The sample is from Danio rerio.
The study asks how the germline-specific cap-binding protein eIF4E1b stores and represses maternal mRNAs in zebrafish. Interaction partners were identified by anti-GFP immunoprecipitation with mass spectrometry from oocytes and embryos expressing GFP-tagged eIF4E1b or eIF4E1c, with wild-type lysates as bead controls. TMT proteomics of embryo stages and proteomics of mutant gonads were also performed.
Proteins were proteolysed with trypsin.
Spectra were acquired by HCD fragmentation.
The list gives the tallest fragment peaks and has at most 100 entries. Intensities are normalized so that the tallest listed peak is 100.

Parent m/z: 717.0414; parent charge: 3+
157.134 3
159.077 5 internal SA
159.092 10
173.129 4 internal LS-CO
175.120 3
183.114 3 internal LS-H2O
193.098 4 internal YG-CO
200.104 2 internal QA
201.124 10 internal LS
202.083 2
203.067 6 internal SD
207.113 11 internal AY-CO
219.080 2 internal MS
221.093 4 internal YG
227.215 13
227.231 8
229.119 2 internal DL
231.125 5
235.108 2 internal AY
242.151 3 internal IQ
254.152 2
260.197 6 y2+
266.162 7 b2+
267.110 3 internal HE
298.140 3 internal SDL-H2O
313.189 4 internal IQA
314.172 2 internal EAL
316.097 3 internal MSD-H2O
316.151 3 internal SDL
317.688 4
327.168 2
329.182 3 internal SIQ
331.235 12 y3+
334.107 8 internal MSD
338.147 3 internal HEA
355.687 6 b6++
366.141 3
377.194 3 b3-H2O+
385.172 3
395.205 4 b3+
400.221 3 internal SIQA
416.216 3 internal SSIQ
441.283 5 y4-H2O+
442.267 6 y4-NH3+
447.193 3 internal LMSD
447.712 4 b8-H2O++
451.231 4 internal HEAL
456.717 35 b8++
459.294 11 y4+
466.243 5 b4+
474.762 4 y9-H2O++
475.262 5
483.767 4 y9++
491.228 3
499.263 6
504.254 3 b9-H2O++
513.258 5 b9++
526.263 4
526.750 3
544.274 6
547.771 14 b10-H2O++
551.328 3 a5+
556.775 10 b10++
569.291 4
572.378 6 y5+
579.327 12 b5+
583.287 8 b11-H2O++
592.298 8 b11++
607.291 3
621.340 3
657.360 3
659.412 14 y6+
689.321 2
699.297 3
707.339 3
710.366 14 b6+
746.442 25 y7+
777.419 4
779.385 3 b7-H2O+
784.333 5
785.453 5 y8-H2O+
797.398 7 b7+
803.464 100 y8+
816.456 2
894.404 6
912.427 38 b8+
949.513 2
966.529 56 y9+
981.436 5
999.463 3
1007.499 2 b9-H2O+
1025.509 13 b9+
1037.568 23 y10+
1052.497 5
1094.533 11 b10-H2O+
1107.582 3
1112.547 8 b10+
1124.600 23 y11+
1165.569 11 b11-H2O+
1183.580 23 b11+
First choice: KHEALMSDLSAYGSSIQALK
Reliability: 0.99
Modified residues: none | Elemental formula: C93H153N25O31S | Bonds covered: 17 of 19 | Source protein: Spectrin alpha chain, non-erythrocytic 1 (sptan1, A0A8M9PQF2) | Organism: Danio rerio | Neutral mass: 2148.102 Da